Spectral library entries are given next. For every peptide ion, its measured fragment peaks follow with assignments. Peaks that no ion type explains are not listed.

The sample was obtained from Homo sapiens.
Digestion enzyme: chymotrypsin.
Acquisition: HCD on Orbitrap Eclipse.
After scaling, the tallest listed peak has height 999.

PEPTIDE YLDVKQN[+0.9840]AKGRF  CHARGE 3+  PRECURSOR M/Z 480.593
mz:120.081 ab:447 Imm-F,
mz:136.076 ab:999 Imm-Y,
mz:249.160 ab:257 a2,
mz:289.674 ab:59 y5++,
mz:372.187 ab:44 internal-KQN[+0.9840],
mz:379.210 ab:123 y3,
mz:392.183 ab:44 b3,
mz:475.266 ab:234 y8++,
mz:507.302 ab:68 y4,
mz:524.803 ab:183 y9++,
mz:578.342 ab:125 y5,
mz:582.313 ab:199 y10++,
mz:638.855 ab:96 y11++,
mz:693.368 ab:175 y6,
mz:730.382 ab:43 b6-NH3,
mz:804.408 ab:54 y7-NH3,
mz:821.426 ab:317 y7,
mz:949.525 ab:97 y8
Confidence: 0.99

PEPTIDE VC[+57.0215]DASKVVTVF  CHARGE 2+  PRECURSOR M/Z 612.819
mz:120.080 ab:999 Imm-F,
mz:133.043 ab:263 Imm-C(cam),
mz:166.086 ab:909 y1,
mz:232.112 ab:237 a2,
mz:260.107 ab:468 b2,
mz:265.156 ab:241 y2,
mz:347.103 ab:158 internal-C[+57.0215]DA,
mz:372.173 ab:196 b7-NH3++,
mz:375.134 ab:222 b3,
mz:661.296 ab:188 b6,
mz:742.358 ab:154 b7-H2O,
mz:760.368 ab:454 b7,
mz:859.439 ab:203 b8,
mz:942.471 ab:416 b9-H2O,
mz:960.488 ab:329 b9
Confidence: 0.99

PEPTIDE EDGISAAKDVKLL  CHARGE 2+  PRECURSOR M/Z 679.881
mz:201.123 ab:127 internal-IS,
mz:217.081 ab:151 a2,
mz:227.066 ab:521 b2-H2O,
mz:228.170 ab:123 internal-VK,
mz:244.129 ab:180 internal-KD,
mz:245.076 ab:204 b2,
mz:245.186 ab:570 y2,
mz:258.144 ab:126 internal-GIS,
mz:284.088 ab:316 b3-H2O,
mz:302.098 ab:999 b3,
mz:373.281 ab:289 y3,
mz:387.187 ab:345 a4,
mz:397.173 ab:164 b4-H2O,
mz:414.236 ab:135 internal-AKDV,
mz:415.183 ab:140 b4,
mz:471.293 ab:227 internal-KDVK,
mz:472.352 ab:177 y4,
mz:472.791 ab:125 y9++,
mz:484.205 ab:267 b5-H2O,
mz:555.234 ab:117 b6-H2O,
mz:557.852 ab:103 y11++,
mz:605.329 ab:342 b12-H2O++,
mz:614.335 ab:386 b12++,
mz:670.876 ab:146 parent-H2O++,
mz:715.465 ab:157 y6,
mz:786.507 ab:190 y7,
mz:857.548 ab:224 y8,
mz:869.400 ab:378 b9-H2O,
mz:887.410 ab:483 b9,
mz:926.560 ab:147 y9-H2O,
mz:944.579 ab:857 y9,
mz:968.471 ab:376 b10-H2O,
mz:986.480 ab:579 b10
Confidence: 0.99

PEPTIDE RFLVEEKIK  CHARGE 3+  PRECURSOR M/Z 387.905
mz:120.081 ab:109 Imm-F,
mz:129.102 ab:799 y1-H2O,
mz:130.086 ab:109 y1-NH3,
mz:147.113 ab:155 y1,
mz:201.123 ab:39 internal-VE-CO,
mz:229.118 ab:23 internal-VE,
mz:240.134 ab:225 internal-EK-H2O,
mz:242.186 ab:50 y2-H2O,
mz:250.165 ab:41 y4-H2O++,
mz:258.145 ab:44 internal-EK,
mz:260.197 ab:149 y2,
mz:276.182 ab:242 a2,
mz:287.150 ab:54 b2-NH3,
mz:304.177 ab:611 b2,
mz:314.687 ab:39 y5-H2O++,
mz:353.218 ab:49 internal-EKI-H2O,
mz:371.229 ab:88 internal-EKI,
mz:399.249 ab:39 b3-H2O,
mz:400.236 ab:37 b3-NH3,
mz:417.261 ab:999 b3,
mz:488.334 ab:268 a4,
mz:499.321 ab:71 y4-H2O,
mz:500.272 ab:136 internal-EEKI,
mz:516.329 ab:234 b4,
mz:617.377 ab:69 a5,
mz:628.365 ab:129 y5-H2O,
mz:645.371 ab:110 b5,
mz:646.376 ab:230 y5,
mz:745.438 ab:40 y6,
mz:746.424 ab:52 a6,
mz:774.415 ab:33 b6
Confidence: 0.99